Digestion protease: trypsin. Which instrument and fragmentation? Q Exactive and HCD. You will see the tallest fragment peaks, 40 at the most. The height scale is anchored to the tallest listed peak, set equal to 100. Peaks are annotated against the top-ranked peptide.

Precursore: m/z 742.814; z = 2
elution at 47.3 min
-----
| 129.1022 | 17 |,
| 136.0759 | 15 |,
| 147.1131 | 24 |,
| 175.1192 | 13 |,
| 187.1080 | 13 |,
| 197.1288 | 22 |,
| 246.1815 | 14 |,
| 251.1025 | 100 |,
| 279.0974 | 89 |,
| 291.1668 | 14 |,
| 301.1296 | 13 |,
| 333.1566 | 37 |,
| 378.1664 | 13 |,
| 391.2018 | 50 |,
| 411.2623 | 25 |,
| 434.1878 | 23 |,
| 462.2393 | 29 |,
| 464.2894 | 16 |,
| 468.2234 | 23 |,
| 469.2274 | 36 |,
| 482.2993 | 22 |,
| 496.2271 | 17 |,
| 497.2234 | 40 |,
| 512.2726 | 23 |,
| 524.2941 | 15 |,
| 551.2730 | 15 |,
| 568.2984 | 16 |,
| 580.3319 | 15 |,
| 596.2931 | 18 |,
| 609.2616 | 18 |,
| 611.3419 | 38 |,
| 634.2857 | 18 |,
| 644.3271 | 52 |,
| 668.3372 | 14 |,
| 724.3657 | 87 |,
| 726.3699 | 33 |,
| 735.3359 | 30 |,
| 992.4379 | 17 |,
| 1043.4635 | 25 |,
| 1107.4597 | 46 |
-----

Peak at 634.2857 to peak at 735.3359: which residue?
The observed gap, 101.0502, agrees with the residue mass of threonine (T), 101.0477.

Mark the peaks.
147.1131: y(1)
391.2018: y(3)
462.2393: y(4)
634.2857: y(6)
735.3359: y(7)
992.4379: y(9)
1107.4597: y(10)
279.0974: b(2)
378.1664: b(3)
129.1022: y(1)-H2O
1043.4635: y(10)-CH4SO
251.1025: a(2)
136.0759: immonium Y

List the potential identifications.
{"DYVDEQTGDAPM(+15.99)K": "99%"}

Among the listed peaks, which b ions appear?
b2 and b3.

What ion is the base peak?
m/z 251.1025 corresponds to a(2), i.e. the first 2 residues (DY), charge 1+, minus CO.

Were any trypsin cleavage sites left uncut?
It has none.